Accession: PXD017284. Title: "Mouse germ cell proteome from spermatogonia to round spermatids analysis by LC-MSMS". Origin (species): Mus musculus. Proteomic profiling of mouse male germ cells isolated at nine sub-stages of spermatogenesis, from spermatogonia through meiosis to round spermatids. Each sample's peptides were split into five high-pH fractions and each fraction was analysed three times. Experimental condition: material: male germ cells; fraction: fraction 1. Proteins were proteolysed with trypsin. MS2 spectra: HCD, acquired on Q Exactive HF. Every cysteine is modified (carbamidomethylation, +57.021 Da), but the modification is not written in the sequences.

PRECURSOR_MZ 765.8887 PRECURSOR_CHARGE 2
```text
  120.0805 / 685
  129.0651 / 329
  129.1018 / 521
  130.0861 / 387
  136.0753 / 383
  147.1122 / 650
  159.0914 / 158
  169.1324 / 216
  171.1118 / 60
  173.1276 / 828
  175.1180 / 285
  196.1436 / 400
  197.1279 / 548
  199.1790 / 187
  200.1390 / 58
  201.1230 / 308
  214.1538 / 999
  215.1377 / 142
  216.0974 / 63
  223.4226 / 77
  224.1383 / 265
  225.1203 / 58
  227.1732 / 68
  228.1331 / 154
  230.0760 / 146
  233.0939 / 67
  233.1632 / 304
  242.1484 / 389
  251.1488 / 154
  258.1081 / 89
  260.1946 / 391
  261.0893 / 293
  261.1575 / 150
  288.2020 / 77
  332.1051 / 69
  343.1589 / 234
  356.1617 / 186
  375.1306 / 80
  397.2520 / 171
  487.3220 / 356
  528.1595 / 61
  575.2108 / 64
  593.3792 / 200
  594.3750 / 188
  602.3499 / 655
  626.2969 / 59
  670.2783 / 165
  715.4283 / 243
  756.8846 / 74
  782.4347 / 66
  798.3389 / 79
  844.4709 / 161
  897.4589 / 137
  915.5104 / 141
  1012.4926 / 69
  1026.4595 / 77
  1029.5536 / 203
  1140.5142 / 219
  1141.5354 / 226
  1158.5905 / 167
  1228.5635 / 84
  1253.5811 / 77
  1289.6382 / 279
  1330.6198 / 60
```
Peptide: QIMENAEIN(deam)NIIK [near certain, 98%]
Formula: C65H111N17O23S
Backbone bonds with an ion: 10 of 12
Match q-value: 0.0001
Neutral mass: 1529.763 Da
Order not fixed by the main ion series: Q1-I2, N10-I11
What each peak is: 129.10 [y1-H2O], 130.09 [y1-NH3], 147.11 [y1], 199.18 [int(II-CO)], 200.14 [int(NI-CO)], 214.15 [a2], 224.14 [b2-H2O], 225.12 [b2-NH3], 227.17 [int(II)], 228.13 [int(NI)], 230.08 [int(N(deam)N)], 233.09 [int(ME-CO)], 242.15 [b2], 260.19 [y2], 261.09 [int(ME)], 343.16 [int(IN(deam)N)], 356.16 [b3-NH3], 375.13 [int(MEN)], 487.32 [y4], 602.35 [y5], 670.28 [b6-NH3], 715.43 [y6], 756.88 [p-H2O++], 798.34 [b7-H2O], 844.47 [y7], 915.51 [y8], 1026.46 [b9-H2O], 1029.55 [y9], 1158.59 [y10], 1253.58 [b11-H2O], 1289.64 [y11]